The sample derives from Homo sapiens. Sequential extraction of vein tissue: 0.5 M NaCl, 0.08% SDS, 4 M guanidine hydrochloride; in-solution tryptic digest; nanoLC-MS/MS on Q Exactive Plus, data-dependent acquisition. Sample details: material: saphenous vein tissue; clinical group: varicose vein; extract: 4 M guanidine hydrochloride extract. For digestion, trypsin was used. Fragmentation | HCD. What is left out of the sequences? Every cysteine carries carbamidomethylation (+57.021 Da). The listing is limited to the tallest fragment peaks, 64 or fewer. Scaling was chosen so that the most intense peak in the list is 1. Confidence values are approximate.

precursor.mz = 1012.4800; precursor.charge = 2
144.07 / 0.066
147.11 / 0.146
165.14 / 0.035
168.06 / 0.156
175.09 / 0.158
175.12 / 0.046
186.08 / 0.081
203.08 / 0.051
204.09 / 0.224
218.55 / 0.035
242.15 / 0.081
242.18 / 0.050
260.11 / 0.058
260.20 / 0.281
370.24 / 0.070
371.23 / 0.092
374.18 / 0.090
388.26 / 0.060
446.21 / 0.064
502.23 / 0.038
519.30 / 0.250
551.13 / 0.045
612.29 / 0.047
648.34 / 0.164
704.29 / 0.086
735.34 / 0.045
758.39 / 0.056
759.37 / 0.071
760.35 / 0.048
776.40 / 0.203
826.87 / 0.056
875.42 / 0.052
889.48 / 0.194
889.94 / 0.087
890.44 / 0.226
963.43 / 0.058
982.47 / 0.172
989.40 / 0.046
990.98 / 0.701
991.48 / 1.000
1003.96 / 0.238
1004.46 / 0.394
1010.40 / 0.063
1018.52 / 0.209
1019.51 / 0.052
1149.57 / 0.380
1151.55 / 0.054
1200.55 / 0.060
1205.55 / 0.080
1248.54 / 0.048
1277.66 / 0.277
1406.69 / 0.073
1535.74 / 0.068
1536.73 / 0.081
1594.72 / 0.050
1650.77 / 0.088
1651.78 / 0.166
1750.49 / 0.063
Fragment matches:
147.11 y1 +K
260.20 y2 +L
388.26 y3 +Q
519.30 y4 +M
648.34 y5 +E
776.40 y6 +Q
889.48 y7 +I
1018.52 y8 +E
1149.57 y9 +M
1277.66 y10 +K
1406.69 y11 +E
1535.74 y12 +E
1650.77 y13 +D
889.94 y14++ +K
374.18 b3 +(carb)-AMK
242.18 y2-H2O
370.24 y3-H2O
371.23 y3-NH3
758.39 y6-H2O
759.37 y6-NH3
989.40 b8-NH3
1003.96 prec-NH3++
1004.46 prec-NH3++ 13C
1651.78 y13 13C
ID: (carb)-AMKDEEKMEIQEMQLK (0.50) or (carb)-AMKDEEKMELQEMQLK (0.50)
I/L variants: identical fragment masses.